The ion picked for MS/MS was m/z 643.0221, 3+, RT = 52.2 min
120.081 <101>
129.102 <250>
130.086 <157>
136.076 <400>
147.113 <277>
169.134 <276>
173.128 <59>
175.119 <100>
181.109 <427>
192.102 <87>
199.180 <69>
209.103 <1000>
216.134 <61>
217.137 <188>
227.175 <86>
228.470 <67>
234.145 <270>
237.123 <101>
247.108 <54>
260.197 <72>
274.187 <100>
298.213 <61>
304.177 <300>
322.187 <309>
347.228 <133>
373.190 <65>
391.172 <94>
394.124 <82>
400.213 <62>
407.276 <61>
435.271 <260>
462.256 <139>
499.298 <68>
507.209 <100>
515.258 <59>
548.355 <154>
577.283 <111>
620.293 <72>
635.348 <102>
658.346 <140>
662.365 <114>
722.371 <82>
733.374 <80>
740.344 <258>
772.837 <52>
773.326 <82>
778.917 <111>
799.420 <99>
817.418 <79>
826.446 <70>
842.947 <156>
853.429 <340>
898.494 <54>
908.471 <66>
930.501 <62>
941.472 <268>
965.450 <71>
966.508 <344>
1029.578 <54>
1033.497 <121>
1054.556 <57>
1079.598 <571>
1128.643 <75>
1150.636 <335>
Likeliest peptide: LSREPSFIVVHYAGPVR [99%]
Modified residues: none
Elemental formula: C89H139N25O23
Mass error: -1.6 ppm
Intensity explained: 15%
Bond coverage: 9 of 16
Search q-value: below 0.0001
From protein: Unconventional myosin-XIX (MYO19, Q96H55)
Residues: 521-537
Measured neutral mass: 1926.044 Da
Peak annotations:
| m/z | ion |
|---|---|
| 136.076 | immonium Y |
| 662.365 | y6 |
| 778.917 | b14(2+) |
| 120.081 | immonium F |
| 175.119 | y1 |
| 274.187 | y2 |
| 799.420 | y7 |
| 817.418 | b7 |
| 1128.643 | b10 |
| 499.298 | y5 |
| 400.213 | y7(2+) |
| 930.501 | b8 |
| 173.128 | a2 |
| 898.494 | y8 |
| 1029.578 | b9 |

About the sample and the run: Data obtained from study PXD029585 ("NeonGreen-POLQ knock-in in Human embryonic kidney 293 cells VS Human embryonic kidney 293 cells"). organism=Homo sapiens. Sample details: strain: HEK-293T; material: nuclear extract; extract: mNeonGreen-Trap immunoprecipitation. Enzymatic digestion was performed using trypsin. Instrument: Orbitrap Exploris 480 (fragmentation by HCD).